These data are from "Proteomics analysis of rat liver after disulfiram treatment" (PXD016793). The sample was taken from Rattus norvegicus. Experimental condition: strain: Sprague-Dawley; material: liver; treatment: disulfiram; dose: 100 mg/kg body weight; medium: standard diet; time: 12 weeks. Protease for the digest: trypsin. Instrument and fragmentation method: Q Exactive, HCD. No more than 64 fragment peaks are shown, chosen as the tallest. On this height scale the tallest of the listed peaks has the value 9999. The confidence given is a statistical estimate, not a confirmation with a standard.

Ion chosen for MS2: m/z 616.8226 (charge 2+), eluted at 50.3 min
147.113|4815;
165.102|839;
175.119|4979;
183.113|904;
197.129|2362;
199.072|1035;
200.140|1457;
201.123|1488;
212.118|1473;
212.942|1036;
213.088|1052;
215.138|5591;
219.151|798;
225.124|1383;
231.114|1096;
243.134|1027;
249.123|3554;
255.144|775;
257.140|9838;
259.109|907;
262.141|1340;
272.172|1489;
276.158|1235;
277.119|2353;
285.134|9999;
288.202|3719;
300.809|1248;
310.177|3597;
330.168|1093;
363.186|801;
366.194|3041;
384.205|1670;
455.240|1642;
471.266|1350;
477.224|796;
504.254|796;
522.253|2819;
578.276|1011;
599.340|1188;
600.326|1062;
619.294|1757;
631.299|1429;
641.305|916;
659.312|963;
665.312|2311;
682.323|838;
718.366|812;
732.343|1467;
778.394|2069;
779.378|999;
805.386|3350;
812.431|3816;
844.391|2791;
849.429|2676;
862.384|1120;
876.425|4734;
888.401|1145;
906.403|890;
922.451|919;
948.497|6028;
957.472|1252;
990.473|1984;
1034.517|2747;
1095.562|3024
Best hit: HFVALSTNTDK
Confidence: 0.90
Modifications: none
Formula: C54H85N15O18
Bond coverage: 10 of 10
Protein's organism: Rattus norvegicus
Stretches of unproven order: none
Fragment annotation:
| m/z | ion |
|---|---|
| 147.113 | y1+ |
| 257.140 | a2+ |
| 262.141 | y2+ |
| 285.134 | b2+ |
| 363.186 | y3+ |
| 366.194 | b3-H2O+ |
| 384.205 | b3+ |
| 455.240 | b4+ |
| 477.224 | y4+ |
| 578.276 | y5+ |
| 665.312 | y6+ |
| 778.394 | y7+ |
| 849.429 | y8+ |
| 948.497 | y9+ |
| 1095.562 | y10+ |